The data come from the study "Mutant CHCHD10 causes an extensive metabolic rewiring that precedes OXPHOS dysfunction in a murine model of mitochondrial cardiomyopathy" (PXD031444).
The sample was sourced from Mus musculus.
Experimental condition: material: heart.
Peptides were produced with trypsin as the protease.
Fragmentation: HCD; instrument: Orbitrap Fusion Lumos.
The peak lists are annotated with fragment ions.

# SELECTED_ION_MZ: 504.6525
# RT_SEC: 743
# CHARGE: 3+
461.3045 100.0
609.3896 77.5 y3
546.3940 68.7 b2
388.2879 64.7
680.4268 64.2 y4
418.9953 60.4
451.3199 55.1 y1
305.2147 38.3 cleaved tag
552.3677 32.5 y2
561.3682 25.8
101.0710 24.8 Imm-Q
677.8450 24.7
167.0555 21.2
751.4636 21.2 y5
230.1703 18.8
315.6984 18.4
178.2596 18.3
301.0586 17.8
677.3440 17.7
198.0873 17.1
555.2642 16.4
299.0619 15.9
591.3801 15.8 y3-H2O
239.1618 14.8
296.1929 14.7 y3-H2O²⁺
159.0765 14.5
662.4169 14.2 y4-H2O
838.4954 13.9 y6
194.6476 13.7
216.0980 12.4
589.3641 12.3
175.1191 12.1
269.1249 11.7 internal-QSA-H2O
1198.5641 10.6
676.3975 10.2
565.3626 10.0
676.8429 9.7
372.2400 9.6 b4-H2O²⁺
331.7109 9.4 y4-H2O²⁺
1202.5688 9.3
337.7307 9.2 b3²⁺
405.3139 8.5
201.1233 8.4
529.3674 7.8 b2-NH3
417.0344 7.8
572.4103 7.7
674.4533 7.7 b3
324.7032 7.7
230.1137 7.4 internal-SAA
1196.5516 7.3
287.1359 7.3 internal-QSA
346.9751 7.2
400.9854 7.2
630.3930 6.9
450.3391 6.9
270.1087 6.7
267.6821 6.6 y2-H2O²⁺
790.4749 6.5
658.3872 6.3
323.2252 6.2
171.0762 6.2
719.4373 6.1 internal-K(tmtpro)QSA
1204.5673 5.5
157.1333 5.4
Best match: IK(tmtpro)QSAAGTK(tmtpro)
Confidence: 99%
Modifications: a TMTpro tag on K2 and a TMTpro tag on K9; Formula: C54[13C]14H120N14[15N]4O19; Theoretical neutral mass: 1510.9328 Da; Neutral mass: 1510.936 Da